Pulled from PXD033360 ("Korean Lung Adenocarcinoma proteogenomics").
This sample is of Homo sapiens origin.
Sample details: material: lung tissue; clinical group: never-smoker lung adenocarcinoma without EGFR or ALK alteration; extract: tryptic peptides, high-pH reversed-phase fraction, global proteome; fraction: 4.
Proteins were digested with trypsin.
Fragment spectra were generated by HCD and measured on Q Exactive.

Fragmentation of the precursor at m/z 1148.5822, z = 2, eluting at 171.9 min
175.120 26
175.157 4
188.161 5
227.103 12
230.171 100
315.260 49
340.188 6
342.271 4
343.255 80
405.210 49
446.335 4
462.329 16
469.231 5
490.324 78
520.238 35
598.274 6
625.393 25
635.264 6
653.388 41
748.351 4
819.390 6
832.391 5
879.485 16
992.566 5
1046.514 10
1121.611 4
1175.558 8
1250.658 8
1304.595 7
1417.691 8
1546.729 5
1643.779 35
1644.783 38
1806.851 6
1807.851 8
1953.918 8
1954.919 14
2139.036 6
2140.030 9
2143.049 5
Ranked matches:
- [+229.1629]-IFYPEIEEVQALDDTER 99%
Error: +1.1 ppm
What each peak is:
175.12,y1
227.10,int(PE)
230.17,cleaved tag
315.26,a1
340.19,int(PEI)
343.26,b1
405.21,y3
462.33,a2
469.23,int(PEIE)
490.32,b2
520.24,y4
598.27,int(PEIEE)
625.39,a3
635.26,y5
653.39,b3
748.35,y6
819.39,y7
879.49,b5
992.57,b6
1046.51,y9
1121.61,b7
1175.56,y10
1250.66,b8
1304.60,y11
1417.69,y12
1546.73,y13
1643.78,y14
1644.78,y14+i
1806.85,y15
1807.85,y15+i
1953.92,y16
1954.92,y16+i